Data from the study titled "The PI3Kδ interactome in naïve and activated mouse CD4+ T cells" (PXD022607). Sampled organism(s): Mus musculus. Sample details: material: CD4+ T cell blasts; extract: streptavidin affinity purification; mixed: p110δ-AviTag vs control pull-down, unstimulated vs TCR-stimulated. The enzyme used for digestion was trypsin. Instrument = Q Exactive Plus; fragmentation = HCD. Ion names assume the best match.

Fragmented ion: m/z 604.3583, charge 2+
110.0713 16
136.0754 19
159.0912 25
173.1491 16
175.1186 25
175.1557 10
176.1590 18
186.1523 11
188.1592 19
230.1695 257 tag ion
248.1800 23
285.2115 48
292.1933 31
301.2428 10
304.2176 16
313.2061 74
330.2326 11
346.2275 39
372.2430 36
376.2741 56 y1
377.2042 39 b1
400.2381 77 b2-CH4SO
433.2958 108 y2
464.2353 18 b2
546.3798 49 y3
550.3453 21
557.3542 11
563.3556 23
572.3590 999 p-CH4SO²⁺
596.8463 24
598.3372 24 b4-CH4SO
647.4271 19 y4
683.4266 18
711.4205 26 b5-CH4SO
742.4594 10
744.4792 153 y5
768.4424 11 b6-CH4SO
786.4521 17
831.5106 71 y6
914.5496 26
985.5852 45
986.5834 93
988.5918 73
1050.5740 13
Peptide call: [TMT6plex]-M[Oxidation]SPTIGK[TMT6plex] - very strong
Mods: a TMT 6/10/11-plex tag on the N-terminus, oxidation on M1 and a TMT 6/10/11-plex tag on K7 | Precursor error: -2.3 ppm | Explained intensity: 70% | Bond coverage: 6 of 6 | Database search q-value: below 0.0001 | Stretches of unproven order: none